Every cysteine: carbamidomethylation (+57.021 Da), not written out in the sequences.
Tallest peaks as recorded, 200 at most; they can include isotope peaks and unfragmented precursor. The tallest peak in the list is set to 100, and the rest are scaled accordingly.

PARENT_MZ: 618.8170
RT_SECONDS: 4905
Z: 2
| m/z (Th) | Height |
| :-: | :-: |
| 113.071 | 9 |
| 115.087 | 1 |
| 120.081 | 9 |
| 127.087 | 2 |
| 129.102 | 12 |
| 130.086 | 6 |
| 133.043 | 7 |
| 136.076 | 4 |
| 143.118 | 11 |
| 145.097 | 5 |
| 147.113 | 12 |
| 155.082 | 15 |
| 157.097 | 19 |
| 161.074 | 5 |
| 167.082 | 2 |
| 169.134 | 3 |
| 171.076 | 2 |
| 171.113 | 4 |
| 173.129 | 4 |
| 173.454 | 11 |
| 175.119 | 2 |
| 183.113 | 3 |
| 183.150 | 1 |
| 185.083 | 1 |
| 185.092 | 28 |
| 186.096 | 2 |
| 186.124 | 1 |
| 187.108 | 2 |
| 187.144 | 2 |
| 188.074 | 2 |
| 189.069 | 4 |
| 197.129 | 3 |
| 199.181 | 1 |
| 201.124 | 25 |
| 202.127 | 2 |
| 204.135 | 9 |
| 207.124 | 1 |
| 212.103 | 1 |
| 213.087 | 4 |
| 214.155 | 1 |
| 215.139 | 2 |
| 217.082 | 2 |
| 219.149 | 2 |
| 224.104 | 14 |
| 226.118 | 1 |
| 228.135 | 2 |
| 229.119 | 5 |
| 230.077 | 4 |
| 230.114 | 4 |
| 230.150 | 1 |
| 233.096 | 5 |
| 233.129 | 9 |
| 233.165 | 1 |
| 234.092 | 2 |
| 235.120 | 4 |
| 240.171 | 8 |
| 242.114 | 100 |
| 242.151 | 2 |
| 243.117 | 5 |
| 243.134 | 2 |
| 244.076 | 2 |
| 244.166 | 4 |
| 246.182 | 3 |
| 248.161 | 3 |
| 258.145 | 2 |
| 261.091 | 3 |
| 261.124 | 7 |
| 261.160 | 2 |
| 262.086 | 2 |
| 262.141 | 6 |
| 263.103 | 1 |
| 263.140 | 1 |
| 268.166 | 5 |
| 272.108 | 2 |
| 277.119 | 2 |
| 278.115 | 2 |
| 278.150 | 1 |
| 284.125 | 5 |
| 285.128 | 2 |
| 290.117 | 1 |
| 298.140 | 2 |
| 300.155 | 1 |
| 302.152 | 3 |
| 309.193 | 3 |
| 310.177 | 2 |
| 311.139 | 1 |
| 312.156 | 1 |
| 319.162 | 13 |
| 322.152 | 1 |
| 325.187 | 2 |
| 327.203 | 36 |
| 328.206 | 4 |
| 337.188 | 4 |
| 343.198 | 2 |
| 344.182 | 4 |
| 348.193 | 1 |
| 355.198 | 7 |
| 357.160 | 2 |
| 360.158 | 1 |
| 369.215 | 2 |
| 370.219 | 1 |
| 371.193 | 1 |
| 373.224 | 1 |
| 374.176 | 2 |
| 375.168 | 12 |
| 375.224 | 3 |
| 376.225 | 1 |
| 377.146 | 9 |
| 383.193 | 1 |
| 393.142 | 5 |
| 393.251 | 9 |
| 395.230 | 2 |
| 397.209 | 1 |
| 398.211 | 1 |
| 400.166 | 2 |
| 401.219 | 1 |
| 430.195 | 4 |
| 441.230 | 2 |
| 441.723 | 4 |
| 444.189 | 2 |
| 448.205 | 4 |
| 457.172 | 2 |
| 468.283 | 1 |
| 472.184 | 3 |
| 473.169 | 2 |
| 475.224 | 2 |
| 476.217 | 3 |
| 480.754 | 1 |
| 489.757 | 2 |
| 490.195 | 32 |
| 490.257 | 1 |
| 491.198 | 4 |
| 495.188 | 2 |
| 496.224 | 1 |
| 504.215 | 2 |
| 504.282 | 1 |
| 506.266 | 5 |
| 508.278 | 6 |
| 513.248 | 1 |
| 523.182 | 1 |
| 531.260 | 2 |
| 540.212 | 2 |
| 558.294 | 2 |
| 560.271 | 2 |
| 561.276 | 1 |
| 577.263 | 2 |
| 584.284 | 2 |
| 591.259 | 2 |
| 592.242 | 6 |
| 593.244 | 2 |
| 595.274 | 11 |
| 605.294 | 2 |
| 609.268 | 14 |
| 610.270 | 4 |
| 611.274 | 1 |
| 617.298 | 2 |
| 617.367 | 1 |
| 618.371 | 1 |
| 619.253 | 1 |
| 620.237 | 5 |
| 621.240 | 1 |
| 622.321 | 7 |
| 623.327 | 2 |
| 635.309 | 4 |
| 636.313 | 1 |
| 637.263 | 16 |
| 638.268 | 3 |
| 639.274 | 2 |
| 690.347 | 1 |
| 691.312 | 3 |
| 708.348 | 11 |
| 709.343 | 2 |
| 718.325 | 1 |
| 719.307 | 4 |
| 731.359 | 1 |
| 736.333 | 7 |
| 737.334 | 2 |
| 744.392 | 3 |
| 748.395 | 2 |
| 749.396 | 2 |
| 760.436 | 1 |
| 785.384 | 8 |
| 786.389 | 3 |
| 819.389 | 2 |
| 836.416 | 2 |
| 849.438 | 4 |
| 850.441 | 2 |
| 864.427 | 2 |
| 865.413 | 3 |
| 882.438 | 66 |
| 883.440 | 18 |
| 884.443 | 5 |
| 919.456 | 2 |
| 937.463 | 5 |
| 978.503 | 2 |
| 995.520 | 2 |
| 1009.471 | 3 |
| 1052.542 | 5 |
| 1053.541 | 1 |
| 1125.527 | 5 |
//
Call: SPGIPYNDFVK
Confidence: 0.99
PTMs: none; Formula: C58H85N13O17; Share of listed intensity explained: 56%; Bonds covered: 9 of 10; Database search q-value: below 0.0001; Protein match: UDP-N-acetylmuramoylalanine--D-glutamate ligase (murD, Q8RDQ1); Organism: Fusobacterium nucleatum; Order not shown by the fragments: S1-P2
What each peak is: 147.11 [y1], 246.18 [y2], 393.25 [y3], 508.28 [y4], 622.32 [y5], 785.38 [y6], 882.44 [y7], 441.72 [y7++], 995.52 [y8], 1052.54 [y9], 185.09 [b2], 242.11 [b3], 355.20 [b4], 129.10 [y1-H2O], 130.09 [y1-NH3], 605.29 [y5-NH3], 864.43 [y7-H2O], 865.41 [y7-NH3], 978.50 [y8-NH3], 167.08 [b2-H2O], 224.10 [b3-H2O], 337.19 [b4-H2O], 157.10 [a2], 327.20 [a4], 127.09 [internal PG-CO], 155.08 [internal PG], 230.08 [internal ND], 233.13 [internal PY-CO], 261.12 [internal PY], 263.10 [internal DF], 268.17 [internal PGI], 278.12 [internal YN], 375.17 [internal PYN], 377.15 [internal NDF], 393.14 [internal YND], 476.22 [internal NDFV], 490.20 [internal PYND], 540.21 [internal YNDF], 637.26 [internal PYNDF], 736.33 [internal PYNDFV], 120.08 [immonium F], 136.08 [immonium Y], 186.10 [b2 isotope], 243.12 [b3 isotope], 328.21 [a4 isotope], 491.20 [internal PYND isotope], 623.33 [y5 isotope], 638.27 [internal PYNDF isotope], 639.27 [internal PYNDF 2nd isotope], 737.33 [internal PYNDFV isotope], 786.39 [y6 isotope], 883.44 [y7 isotope], 884.44 [y7 2nd isotope], 1053.54 [y9 isotope]
Likely interfering peptide: IGMTQIFEDGK, 2+, precursor 619.81. Ions: 171.11 [b2], 204.14 [y2], 302.15 [b3], 319.16 [y3], 448.21 [y4], 531.26 [b5], 595.27 [y5], 836.42 [y7], 937.46 [y8], 1125.53 [y10]

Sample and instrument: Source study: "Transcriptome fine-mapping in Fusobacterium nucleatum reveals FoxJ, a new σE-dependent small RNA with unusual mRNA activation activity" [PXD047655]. Source species: Fusobacterium nucleatum subsp. nucleatum ATCC 23726. Sample details: strain: ATCC 23726; material: cells; genome: NZ_CP028109.1. Digestion was done with trypsin. How were the spectra acquired? On Orbitrap Fusion, using HCD.